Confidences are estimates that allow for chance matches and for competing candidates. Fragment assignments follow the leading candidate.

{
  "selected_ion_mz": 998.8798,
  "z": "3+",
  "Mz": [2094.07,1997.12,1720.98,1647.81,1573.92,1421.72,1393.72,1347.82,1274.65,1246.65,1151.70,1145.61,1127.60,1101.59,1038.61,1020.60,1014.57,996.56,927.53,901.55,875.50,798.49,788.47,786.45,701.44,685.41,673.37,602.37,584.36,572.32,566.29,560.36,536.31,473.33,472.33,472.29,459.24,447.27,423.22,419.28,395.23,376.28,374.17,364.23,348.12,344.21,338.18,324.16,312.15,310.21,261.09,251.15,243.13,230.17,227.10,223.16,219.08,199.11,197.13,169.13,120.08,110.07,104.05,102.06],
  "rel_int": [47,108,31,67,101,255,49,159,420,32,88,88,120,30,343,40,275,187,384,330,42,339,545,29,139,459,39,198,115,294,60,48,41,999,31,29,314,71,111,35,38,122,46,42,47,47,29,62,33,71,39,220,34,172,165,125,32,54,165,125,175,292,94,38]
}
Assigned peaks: 102.06 [imm E], 104.05 [imm M], 110.07 [imm H], 120.08 [imm F], 169.13 [int PV-CO], 197.13 [int PV], 199.11 [int PE-CO], 219.08 [int SM], 223.16 [int IH-CO], 227.10 [int PE], 230.17 [cleaved tag], 243.13 [int LE], 251.15 [int IH], 261.09 [int ME], 310.21 [int PVI], 324.16 [int PEP], 338.18 [int HLS], 344.21 [b1], 348.12 [int ESM], 364.23 [int IHL], 374.17 [int EFP], 376.28 [y1], 423.22 [int PEPV], 447.27 [int PVIH], 459.24 [b2], 473.33 [y2], 536.31 [int PEPVI], 560.36 [int PVIHL], 572.32 [b3], 584.36 [y3-H2O], 602.37 [y3], 673.37 [int PEPVIH], 685.41 [b4], 701.44 [y4], 788.47 [y5], 798.49 [b5], 901.55 [y6], 927.53 [b6], 996.56 [b7-H2O], 1014.57 [b7], 1020.60 [y7-H2O], 1038.61 [y7], 1127.60 [b8-H2O], 1145.61 [b8], 1151.70 [y8], 1246.65 [a9], 1274.65 [b9], 1347.82 [y10], 1393.72 [a10], 1421.72 [b10], 1573.92 [y12], 1647.81 [b12], 1720.98 [y13], 2094.07 [b16]
Leading candidate: (tmt)-NDIILESMEFPEPVIHLSVEPK(tmt)
Confidence: 0.99
Alternatives: none found
Modifications: a TMT 6/10/11-plex tag on the N-terminus and a TMT 6/10/11-plex tag on K22
Calculated monoisotopic mass: 2993.6189 Da
Precursor error: -0.5 ppm
Bond coverage: 19 of 21
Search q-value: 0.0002

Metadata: The sample is from Staphylococcus aureus. Proteins were digested with trypsin. Instrument used: Q Exactive.